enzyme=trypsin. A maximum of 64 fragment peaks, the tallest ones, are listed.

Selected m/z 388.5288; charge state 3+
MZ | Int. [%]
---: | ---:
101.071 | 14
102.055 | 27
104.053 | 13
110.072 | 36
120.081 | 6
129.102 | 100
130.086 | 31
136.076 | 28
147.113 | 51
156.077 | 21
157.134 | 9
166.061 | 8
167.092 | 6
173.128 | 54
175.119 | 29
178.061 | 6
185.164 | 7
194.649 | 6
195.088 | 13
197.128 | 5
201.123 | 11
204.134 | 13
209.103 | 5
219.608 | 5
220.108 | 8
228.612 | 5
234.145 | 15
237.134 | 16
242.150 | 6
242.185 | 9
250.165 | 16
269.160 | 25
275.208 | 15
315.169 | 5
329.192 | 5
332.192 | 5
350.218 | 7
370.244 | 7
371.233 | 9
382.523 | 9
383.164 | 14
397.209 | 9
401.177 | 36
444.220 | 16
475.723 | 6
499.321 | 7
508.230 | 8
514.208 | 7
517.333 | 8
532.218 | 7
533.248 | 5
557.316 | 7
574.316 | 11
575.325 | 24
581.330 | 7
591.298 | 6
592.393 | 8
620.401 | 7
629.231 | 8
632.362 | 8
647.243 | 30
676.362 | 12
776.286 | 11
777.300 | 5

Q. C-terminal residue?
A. K, that is, lysine.

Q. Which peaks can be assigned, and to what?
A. 147.113 (y1) | 275.208 (y2) | 194.649 (y3^2) | 517.333 (y4) | 632.362 (y5) | 401.177 (b3) | 532.218 (b4) | 647.243 (b5) | 776.286 (b6) | 129.102 (y1-H2O) | 130.086 (y1-NH3) | 499.321 (y4-H2O) | 250.165 (y4-H2O^2) | 383.164 (b3-H2O) | 514.208 (b4-H2O) | 629.231 (b5-H2O) | 102.055 (a1) | 382.523 (p-H2O^3) | 104.053 (M immonium)

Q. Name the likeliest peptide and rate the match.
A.
1) ERDMDELKK	99%

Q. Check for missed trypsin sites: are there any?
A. 2 (after R2 and K8).

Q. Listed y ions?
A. y1, y2, y3, y4 and y5.

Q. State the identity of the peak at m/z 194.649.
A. m/z 194.649 is identified as y3^2, representing the last 3 residues (LKK), charge 2+.

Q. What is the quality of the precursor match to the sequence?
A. A theoretical m/z of 388.5290 puts the error at -0.6 ppm.